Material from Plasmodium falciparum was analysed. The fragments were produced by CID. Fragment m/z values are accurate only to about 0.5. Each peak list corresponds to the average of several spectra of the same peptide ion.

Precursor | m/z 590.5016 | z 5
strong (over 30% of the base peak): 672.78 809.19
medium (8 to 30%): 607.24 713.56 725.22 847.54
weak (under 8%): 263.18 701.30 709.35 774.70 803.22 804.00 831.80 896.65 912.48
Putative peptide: VYFDPAHESGAINVNEIKENIFEGKK - tentative, 60%
Identified fragments:
809.19,y22+++
725.22,y12++
847.54,y23+++
831.80,y14++
263.18,b2
774.70,y13++